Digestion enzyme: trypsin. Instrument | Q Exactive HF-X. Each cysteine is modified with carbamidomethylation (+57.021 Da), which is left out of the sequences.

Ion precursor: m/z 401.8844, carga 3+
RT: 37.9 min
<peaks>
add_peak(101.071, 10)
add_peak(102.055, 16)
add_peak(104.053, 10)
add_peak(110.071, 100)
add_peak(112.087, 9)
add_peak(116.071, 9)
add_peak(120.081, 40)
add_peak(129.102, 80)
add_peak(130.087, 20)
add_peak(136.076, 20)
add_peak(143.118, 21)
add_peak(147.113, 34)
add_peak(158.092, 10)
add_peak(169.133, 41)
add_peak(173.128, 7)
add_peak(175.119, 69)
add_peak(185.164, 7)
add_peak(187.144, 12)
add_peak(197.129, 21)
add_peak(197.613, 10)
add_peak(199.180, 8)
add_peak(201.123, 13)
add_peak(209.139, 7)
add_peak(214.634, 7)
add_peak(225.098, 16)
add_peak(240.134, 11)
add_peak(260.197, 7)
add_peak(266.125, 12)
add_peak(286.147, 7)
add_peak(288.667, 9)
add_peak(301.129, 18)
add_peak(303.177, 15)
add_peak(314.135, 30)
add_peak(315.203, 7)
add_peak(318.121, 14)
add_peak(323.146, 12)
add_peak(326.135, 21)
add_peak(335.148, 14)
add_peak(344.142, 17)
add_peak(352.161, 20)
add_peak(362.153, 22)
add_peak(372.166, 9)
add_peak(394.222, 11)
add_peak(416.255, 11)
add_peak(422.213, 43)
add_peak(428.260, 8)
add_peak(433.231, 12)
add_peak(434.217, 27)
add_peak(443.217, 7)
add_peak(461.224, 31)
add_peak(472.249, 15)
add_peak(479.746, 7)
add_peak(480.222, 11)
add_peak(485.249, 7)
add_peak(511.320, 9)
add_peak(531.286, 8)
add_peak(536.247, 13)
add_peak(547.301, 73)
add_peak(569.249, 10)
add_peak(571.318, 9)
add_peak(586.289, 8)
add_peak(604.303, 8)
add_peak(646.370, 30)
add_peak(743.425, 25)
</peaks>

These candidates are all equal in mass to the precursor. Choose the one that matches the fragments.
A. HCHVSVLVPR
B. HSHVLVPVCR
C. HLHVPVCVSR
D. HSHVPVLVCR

HSHVPVLVCR, option D. Matches among the b and y ions: 1 for A, 7 for B, 2 for C and 9 for D.

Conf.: high, 99%
Fragment matches:
* 110.07 = imm H
* 112.09 = imm R-NH3
* 158.09 = y1-NH3
* 175.12 = y1
* 225.10 = b2
* 318.12 = y2-NH3
* 335.15 = y2
* 344.14 = b3-H2O
* 362.15 = b3
* 433.23 = a4
* 434.22 = y3
* 443.22 = b4-H2O
* 461.22 = b4
* 547.30 = y4
* 646.37 = y5
* 743.43 = y6